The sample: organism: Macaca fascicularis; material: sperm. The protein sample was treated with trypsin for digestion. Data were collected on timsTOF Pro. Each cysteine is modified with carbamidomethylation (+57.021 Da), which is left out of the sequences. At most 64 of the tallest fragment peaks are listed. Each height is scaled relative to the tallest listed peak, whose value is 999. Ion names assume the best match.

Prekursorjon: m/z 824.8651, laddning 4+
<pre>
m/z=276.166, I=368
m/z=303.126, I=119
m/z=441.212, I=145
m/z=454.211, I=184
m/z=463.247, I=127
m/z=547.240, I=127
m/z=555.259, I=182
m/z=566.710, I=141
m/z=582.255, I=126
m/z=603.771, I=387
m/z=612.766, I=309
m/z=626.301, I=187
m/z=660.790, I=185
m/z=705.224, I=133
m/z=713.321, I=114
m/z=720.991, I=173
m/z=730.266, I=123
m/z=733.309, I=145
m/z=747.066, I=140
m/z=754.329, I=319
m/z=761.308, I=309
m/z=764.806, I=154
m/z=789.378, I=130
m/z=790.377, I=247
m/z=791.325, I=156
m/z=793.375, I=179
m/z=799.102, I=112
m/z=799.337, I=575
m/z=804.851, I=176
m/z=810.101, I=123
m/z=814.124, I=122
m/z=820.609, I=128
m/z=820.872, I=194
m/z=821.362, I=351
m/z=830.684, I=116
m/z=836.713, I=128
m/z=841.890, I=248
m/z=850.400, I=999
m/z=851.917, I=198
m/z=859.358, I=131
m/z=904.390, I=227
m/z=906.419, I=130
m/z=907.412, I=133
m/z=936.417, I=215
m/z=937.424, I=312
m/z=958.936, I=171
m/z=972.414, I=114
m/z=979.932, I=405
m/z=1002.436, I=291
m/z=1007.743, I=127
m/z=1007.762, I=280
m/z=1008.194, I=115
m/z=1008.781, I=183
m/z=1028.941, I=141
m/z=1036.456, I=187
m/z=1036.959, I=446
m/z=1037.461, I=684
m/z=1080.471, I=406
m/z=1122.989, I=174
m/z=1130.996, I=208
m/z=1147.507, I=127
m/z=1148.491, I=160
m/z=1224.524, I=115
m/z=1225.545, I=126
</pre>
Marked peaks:
ion	m/z
y4	463.247
y5	626.301
y6	789.378
y7	904.390
y16^2	936.417
y17^2	979.932
y18^2	1036.959
y19^2	1080.471
y20^2	1130.996
y20^3	754.329
y28^3	1007.762
b2	276.166
b7	793.375
b8	850.400
b9	907.412
b9^2	454.211
b10	1036.456
b12	1224.524
b12^2	612.766
b14^2	713.321
b16^2	799.337
b22^2	1147.507
b24^3	836.713
y14-NH3^2	841.890
b12-H2O^2	603.771
b13-H2O^2	660.790
b15-NH3^2	733.309
p-NH3^4	820.609
int. TSN	303.126
y18^2 isotope	1037.461
Peptide call: FKPGESFGGETSNSGDPHK[Carbamyl]GFSVDYYNTTK [outside chance, 35%]